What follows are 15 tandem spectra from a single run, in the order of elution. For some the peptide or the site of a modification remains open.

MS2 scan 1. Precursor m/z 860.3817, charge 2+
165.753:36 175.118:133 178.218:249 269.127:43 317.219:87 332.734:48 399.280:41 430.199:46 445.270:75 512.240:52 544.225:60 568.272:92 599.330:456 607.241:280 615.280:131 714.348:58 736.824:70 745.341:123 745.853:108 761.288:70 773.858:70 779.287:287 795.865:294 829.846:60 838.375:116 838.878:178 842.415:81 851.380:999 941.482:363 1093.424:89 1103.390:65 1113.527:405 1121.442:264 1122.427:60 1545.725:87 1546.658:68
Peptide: none found
Observed mass: 1718.749 Da

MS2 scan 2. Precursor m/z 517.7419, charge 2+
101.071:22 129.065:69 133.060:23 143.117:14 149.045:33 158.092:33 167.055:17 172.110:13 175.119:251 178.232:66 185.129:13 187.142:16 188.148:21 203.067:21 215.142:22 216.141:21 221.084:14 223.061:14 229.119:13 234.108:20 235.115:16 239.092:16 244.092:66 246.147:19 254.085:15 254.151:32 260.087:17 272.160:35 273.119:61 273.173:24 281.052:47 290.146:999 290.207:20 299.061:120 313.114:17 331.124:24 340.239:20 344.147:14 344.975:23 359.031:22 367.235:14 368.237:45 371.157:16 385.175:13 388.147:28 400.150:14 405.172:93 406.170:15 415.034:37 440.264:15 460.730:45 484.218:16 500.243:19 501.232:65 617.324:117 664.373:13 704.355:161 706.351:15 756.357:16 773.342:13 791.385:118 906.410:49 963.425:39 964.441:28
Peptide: AGDSSVLDDR
Confidence in the match: very high
PTMs: none
Monoisotopic mass: 1033.4676 Da
Bonds covered: 8 of 9
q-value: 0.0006
Observed mass: 1033.469 Da
Residues the ladder does not order: V6-L7
Peak assignments: a2 at 101.07; b2 at 129.07; y1-NH3 at 158.09; y1 at 175.12; int. DS at 203.07; int. LD at 229.12; b3 at 244.09; int. GDS at 260.09; y2-NH3 at 273.12; y2 at 290.15; b4-H2O at 313.11; b4 at 331.12; y3-NH3 at 388.15; b5-H2O at 400.15; y3 at 405.17; y4-H2O at 500.24; y4-NH3 at 501.23; y5 at 617.32; y6 at 704.36; y7 at 791.39; y8 at 906.41; y9 at 963.43

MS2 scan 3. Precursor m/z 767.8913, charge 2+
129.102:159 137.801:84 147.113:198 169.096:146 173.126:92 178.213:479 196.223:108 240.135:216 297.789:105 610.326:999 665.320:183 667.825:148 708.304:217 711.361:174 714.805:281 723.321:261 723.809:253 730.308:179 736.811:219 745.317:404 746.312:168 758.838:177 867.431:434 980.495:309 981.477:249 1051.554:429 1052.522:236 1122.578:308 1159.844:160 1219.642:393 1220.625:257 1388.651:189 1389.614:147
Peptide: ISDPAAITTPQEAAK plus a sodium ion in place of a proton (+21.982 Da), site not determined
Confidence in the match: high
Observed mass: 1533.768 Da
Peak assignments: y1-H2O at 129.10; y1 at 147.11; int. PA at 169.10; a2 at 173.13; int. PAA at 240.14; y12 2+ at 610.33; y6 at 665.32; y13 2+ at 667.83; y14 2+ at 711.36; y8 at 867.43; y9 at 980.50; y10 at 1051.55; y11 at 1122.58; y12 at 1219.64; b14 at 1388.65

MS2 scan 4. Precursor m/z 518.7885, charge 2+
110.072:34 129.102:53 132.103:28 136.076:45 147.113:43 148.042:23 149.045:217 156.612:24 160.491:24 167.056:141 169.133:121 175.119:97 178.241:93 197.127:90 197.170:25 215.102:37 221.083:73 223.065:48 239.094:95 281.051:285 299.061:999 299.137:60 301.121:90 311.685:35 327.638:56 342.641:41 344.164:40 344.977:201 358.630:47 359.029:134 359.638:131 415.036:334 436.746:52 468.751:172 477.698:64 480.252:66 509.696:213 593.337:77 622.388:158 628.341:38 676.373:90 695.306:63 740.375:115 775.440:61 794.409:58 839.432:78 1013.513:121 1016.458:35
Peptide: VPVM[Oxidation]IAAYR via the M+1 peak
Confidence in the match: very high
PTMs: oxidation on M4
Monoisotopic mass: 1034.5583 Da
Bonds covered: 6 of 8
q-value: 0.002
Observed mass: 1035.562 Da (M+1 peak)
Residues the ladder does not order: A6-Y8
Peak assignments: imm Y at 136.08; a2 at 169.13; y1 at 175.12; b2 at 197.13; y8 2+ at 468.75; y4 at 480.25; y5 at 593.34; y6-CH4SO at 676.37; y6 at 740.38; y7-CH4SO at 775.44; y7 at 839.43

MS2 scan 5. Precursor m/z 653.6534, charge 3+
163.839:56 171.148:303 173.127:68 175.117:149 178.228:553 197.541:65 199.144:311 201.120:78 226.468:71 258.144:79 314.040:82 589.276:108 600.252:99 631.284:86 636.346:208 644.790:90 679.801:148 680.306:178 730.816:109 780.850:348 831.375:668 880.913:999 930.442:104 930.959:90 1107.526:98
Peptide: VVVTTTPSTASQAFEGADR plus a sodium ion in place of a proton (+21.982 Da), site not determined
Confidence in the match: low
Observed mass: 1957.938 Da
Peak assignments: a2 at 171.15; y1 at 175.12; b2 at 199.14; y12 2+ at 631.28; y13 2+ at 679.80; y13 2+ iso1 at 680.31; y15 2+ at 780.85; y16 2+ at 831.38; y17 2+ at 880.91; y18 2+ at 930.44

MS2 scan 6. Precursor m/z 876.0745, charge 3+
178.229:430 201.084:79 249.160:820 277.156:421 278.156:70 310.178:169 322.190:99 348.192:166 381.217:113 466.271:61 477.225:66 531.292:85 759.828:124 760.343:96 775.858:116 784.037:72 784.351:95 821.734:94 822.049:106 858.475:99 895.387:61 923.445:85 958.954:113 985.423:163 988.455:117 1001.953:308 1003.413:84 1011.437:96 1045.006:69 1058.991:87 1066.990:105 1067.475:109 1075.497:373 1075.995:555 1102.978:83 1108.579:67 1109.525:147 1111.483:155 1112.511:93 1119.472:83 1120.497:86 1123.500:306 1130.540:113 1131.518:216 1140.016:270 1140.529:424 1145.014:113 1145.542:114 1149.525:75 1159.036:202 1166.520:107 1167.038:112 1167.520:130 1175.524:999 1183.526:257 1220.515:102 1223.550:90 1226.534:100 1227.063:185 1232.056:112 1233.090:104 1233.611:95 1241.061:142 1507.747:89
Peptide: YLAEFSAEADRQDAAQQSLEAYK with a sodium ion in place of a proton (+21.982 Da); the site is not settled
Confidence in the match: low
Observed mass: 2625.202 Da
Peak assignments: a2 at 249.16; b2 at 277.16; y2 at 310.18; b3 at 348.19; y3 at 381.22; b13 2+ at 759.83; y20 3+ at 760.34; y18 2+ at 1001.95; b19 2+ at 1058.99; y19-NH3 2+ at 1066.99; y19 2+ at 1075.50; y19 2+ iso1 at 1076.00; y10 at 1108.58; b10 at 1119.47; b20 2+ at 1123.50; y20-NH3 2+ at 1131.52; y20 2+ at 1140.02; b21 2+ at 1159.04; y21-H2O 2+ at 1166.52; y21-NH3 2+ at 1167.04; y21 2+ at 1175.52; y22-NH3 2+ at 1223.55; y22 2+ at 1232.06; y13 at 1507.75

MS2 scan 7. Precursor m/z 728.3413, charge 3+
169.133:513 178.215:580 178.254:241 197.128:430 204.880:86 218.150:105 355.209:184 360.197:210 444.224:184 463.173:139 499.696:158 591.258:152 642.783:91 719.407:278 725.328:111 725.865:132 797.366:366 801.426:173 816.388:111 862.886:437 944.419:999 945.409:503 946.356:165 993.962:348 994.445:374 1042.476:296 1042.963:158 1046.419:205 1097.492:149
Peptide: VPVYMGSPEDVADFEAVHAK with a sodium ion in place of a proton (+21.982 Da) (unlocalised)
Confidence in the match: low
Observed mass: 2182.002 Da
Peak assignments: a2 at 169.13; b2 at 197.13; y2 at 218.15; y3 at 355.21; y13 2+ at 725.33; y15 2+ at 797.37; y7 at 801.43; y16 2+ at 862.89; y17 2+ at 944.42; y18 2+ at 993.96; y19 2+ at 1042.48

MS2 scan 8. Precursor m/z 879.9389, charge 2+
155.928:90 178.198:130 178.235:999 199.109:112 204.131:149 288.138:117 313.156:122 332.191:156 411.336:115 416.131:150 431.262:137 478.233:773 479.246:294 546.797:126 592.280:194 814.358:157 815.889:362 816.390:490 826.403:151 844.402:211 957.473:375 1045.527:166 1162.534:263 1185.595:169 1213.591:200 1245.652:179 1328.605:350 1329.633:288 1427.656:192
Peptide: no reliable match
Observed mass: 1757.863 Da

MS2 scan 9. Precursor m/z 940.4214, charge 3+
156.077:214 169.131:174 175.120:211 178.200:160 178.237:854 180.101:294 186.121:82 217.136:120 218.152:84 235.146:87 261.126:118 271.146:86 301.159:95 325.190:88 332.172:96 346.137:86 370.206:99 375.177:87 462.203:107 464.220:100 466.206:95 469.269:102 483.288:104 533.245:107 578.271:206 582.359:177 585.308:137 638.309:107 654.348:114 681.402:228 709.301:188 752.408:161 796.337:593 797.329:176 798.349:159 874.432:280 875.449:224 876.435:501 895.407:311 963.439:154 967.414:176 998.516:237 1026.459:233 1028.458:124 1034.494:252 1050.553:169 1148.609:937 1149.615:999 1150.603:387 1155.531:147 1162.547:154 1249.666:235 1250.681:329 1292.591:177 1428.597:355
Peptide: LM[Oxidation]NSDFKDPLNVGSEEMVSMNDMAK via the M+1 peak
Confidence in the match: high
PTMs: oxidation on M2
Monoisotopic mass: 2817.2329 Da
Bonds covered: 12 of 24
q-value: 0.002
Observed mass: 2818.242 Da (M+1 peak)
Residues the ladder does not order: L1-M2, D5-D8, P9-V12, G13-E16, D22-M23, A24-K25
Peak assignments: y2 at 218.15; b2 at 261.13; int. PLN at 325.19; y3-NH3 at 332.17; b3 at 375.18; b4 at 462.20; y4 at 464.22; y5 at 578.27; y6 at 709.30; y7 at 796.34; y8 at 895.41; b8 at 967.41; y9 at 1026.46; y13 at 1428.60

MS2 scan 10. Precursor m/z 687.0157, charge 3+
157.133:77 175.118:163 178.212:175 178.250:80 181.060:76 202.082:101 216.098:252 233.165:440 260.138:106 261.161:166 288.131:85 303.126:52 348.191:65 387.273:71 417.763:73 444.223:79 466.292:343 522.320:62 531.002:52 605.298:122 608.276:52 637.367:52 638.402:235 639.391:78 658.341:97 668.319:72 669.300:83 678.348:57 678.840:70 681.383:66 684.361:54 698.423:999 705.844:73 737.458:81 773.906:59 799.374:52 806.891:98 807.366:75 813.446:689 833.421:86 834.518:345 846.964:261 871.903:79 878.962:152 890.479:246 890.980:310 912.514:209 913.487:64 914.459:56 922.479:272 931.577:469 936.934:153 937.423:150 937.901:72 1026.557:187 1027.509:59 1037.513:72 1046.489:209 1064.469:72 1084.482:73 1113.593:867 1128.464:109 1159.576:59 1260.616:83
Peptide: SQSPIDVM[Oxidation]MTPPVGPLPVR with a sodium ion in place of a proton (+21.982 Da) (unlocalised)
Confidence in the match: very low
Also possible: SQSPIDVMM[Oxidation]TPPVGPLPVR, carrying a sodium ion in place of a proton (+21.982 Da) at an undetermined site [very low]
Observed mass: 2058.025 Da
Peak assignments (first sequence): y1 at 175.12; b2 at 216.10; b3 at 303.13; y8 2+ at 417.76; y9 2+ at 466.29; y6 at 638.40; y7 at 737.46; y14 2+ at 773.91; y8 at 834.52; y16-CH4SO 2+ at 846.96; y16 2+ at 878.96; y17-CH4SO 2+ at 890.48; y17-CH4SO 2+ iso1 at 890.98; y17-H2O 2+ at 913.49; y17 2+ at 922.48; y9 at 931.58; b10-CH4SO at 1064.47; b10 at 1128.46

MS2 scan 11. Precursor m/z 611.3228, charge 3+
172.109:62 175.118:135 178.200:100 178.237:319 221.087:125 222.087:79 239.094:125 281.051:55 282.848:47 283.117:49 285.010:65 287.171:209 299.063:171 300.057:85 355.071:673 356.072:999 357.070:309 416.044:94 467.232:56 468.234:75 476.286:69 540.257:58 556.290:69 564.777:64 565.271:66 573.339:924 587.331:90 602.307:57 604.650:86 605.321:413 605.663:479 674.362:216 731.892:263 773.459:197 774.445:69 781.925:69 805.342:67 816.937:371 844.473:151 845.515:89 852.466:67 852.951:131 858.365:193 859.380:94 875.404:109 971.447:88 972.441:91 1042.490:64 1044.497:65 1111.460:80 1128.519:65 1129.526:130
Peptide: QAAVDAPEALASIPSLTR + a sodium ion in place of a proton (+21.982 Da) (site open)
Confidence in the match: high
Observed mass: 1830.947 Da
Peak assignments: a2 at 172.11; y1 at 175.12; y5 2+ at 287.17; b5-H2O at 467.23; y4 at 476.29; y5 at 573.34; p-H2O 3+ at 605.32; y13 2+ at 674.36; y14 2+ at 731.89; y7 at 773.46; y16 2+ at 816.94; y8 at 844.47; y17 2+ at 852.47; b9-NH3 at 858.37; b9 at 875.40; b10-NH3 at 971.45; b11-NH3 at 1042.49; b12-H2O at 1128.52; b12-NH3 at 1129.53

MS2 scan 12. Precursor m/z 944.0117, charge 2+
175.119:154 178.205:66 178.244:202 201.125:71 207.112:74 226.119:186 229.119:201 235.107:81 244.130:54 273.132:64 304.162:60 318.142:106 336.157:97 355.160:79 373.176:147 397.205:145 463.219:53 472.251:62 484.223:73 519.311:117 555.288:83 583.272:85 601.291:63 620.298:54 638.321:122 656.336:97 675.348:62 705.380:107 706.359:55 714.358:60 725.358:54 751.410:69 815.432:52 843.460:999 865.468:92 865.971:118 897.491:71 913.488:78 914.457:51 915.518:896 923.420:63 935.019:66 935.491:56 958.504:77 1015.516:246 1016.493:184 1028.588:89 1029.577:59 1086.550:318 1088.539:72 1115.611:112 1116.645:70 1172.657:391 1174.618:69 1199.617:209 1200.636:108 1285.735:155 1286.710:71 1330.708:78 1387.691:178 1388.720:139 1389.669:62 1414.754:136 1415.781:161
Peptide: GSVEVELGSIPLGESATIK via the M+1 peak
Confidence in the match: very high
PTMs: none
Monoisotopic mass: 1885.0044 Da
Bonds covered: 10 of 18
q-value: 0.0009
Observed mass: 1886.009 Da (M+1 peak)
Residues the ladder does not order: G1-V3, P11-L12, G13-E14, S15-K19
Peak assignments: b3-H2O at 226.12; b3 at 244.13; b4-H2O at 355.16; b4 at 373.18; y5 at 519.31; b6-H2O at 583.27; b6 at 601.29; y7 at 705.38; b7 at 714.36; y9-H2O at 897.49; y9 at 915.52; y10 at 1028.59; y11 at 1115.61; y12 at 1172.66; y13 at 1285.74; y14 at 1414.75

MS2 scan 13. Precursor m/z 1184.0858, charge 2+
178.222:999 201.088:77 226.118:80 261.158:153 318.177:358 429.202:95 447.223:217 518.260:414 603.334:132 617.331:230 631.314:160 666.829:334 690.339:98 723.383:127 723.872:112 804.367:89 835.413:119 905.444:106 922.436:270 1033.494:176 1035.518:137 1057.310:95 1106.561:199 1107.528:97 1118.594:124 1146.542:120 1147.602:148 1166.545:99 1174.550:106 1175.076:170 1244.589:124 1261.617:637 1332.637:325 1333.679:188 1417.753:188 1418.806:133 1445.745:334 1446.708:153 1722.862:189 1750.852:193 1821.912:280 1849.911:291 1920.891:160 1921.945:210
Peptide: RGEFLSNTQLDALSSMVAEGNK
Confidence in the match: very high
PTMs: none
Monoisotopic mass: 2366.1536 Da
Bonds covered: 12 of 21
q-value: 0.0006
Observed mass: 2366.157 Da
Residues the ladder does not order: R1-L5, S6-T8, L10-D11, S15-M16, N21-K22
Peak assignments: int. AE at 201.09; y2 at 261.16; y3 at 318.18; y4-H2O at 429.20; y4 at 447.22; y5 at 518.26; b5 at 603.33; y6 at 617.33; b11 2+ at 631.31; b12 2+ at 666.83; b13 2+ at 723.38; y8 at 835.41; b8 at 905.44; y9 at 922.44; b9 at 1033.49; y10 at 1035.52; y11 at 1106.56; p-H2O 2+ at 1175.08; b11-NH3 at 1244.59; b11 at 1261.62; b12 at 1332.64; a13 at 1417.75; b13 at 1445.75; a16 at 1722.86; b16 at 1750.85; b17 at 1849.91

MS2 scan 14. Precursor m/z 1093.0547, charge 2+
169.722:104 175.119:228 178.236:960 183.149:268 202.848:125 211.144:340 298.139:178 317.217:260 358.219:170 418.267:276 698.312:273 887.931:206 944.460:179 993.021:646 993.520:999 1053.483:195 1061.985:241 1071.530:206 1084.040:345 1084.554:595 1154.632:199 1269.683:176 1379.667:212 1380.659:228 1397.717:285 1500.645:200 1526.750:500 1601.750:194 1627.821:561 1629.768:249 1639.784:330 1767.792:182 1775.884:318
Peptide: EAPLFTEQDTTASILQTGIK with a sodium ion in place of a proton (+21.982 Da) (unlocalised)
Confidence in the match: high
Observed mass: 2184.095 Da
Peak assignments: int. PL-CO at 183.15; int. PL at 211.14; b3 at 298.14; y3 at 317.22; y4 at 418.27; y16 2+ at 887.93; y18 2+ at 993.02; y18 2+ iso1 at 993.52; p-H2O 2+ at 1084.04; p-NH3 2+ at 1084.55; y12 at 1269.68; y13 at 1397.72; y14 at 1526.75; y15 at 1627.82; b15 at 1639.78

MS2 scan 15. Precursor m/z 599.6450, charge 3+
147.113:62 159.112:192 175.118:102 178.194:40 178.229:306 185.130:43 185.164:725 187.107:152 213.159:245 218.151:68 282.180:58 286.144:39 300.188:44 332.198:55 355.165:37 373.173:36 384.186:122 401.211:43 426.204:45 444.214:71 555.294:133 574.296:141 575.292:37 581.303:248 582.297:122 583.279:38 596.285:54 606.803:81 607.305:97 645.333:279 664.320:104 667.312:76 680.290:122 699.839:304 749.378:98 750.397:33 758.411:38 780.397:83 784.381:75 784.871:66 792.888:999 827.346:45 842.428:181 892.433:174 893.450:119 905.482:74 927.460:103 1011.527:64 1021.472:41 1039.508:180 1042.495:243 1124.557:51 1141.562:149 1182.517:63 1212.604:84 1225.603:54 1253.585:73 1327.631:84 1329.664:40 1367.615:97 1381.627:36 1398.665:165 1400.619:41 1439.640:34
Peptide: IVSVADAVDFIAGNANAK + a sodium ion in place of a proton (+21.982 Da) (site open)
Confidence in the match: high
Observed mass: 1795.913 Da
Peak assignments: y1 at 147.11; int. VS-CO at 159.11; int. IA at 185.13; a2 at 185.16; int. VS at 187.11; b2 at 213.16; y2 at 218.15; b3-H2O at 282.18; b3 at 300.19; y3 at 332.20; int. SVAD at 373.17; y6 at 574.30; y12 2+ at 606.80; y12 2+ iso1 at 607.31; y7 at 645.33; y13 2+ at 664.32; y14 2+ at 699.84; y15 2+ at 749.38; y8 at 758.41; y16-NH3 2+ at 784.38; y16 2+ at 792.89; y17 2+ at 842.43; b9 at 892.43; y9 at 905.48; b10 at 1039.51; y10 at 1042.50; y11-NH3 at 1124.56; y11 at 1141.56; y12 at 1212.60; y13 at 1327.63; y14-NH3 at 1381.63; y14 at 1398.67

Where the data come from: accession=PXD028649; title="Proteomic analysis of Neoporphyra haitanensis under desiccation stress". The biological material was derived from Pyropia haitanensis. Sample details: material: thalli; treatment: desiccation to 5% relative water content. Digestion: trypsin. MS/MS on Orbitrap Fusion Lumos, fragmentation by HCD.